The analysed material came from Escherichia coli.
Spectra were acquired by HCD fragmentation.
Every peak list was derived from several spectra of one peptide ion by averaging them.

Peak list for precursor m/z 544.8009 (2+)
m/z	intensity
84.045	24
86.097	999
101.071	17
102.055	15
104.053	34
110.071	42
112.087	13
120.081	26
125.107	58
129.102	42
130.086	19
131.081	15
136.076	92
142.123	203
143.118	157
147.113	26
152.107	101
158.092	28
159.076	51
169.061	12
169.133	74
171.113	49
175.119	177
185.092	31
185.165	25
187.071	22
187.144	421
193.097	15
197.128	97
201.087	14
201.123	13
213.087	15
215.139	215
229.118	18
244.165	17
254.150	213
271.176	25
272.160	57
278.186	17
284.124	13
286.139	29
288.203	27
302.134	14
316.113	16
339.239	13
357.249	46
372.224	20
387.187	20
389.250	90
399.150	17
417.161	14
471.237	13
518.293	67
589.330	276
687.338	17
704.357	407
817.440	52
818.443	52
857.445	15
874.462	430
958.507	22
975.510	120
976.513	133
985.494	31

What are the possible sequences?
LTGIDAETIR
Chance of being right: 0.99

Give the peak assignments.
  84.045 Imm-E-18
  86.097 Imm-L/I
  102.055 Imm-E
  112.087 Imm-R-17
  131.081 internal TG-28
  143.118 internal GI-28
  158.092 y1-17
  159.076 internal TG
  171.113 internal GI
  175.119 y1
  187.071 internal DA
  187.144 a2
  197.128 b2-18
  201.087 internal AE
  201.123 internal ID-28
  215.139 b2
  229.118 internal ID
  244.165 a3
  254.150 b3-18
  271.176 y2-17
  272.160 b3
  284.124 internal AET-18
  286.139 internal GID
  288.203 y2
  302.134 internal AET
  316.113 internal DAE
  372.224 y3-17
  387.187 internal TGID
  389.250 y3
  417.161 internal DAET
  518.293 y4
  589.330 y5
  704.357 y6
  817.440 y7
  818.443 y7 isotope
  874.462 y8
  975.510 y9
  976.513 y9 isotope

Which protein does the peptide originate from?
Trimethylamine-N-oxide reductase 1 (torA, P33225), residues 347 to 356.

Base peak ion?
That peak, m/z 86.097, is Imm-L/I: the immonium ion of leucine or isoleucine.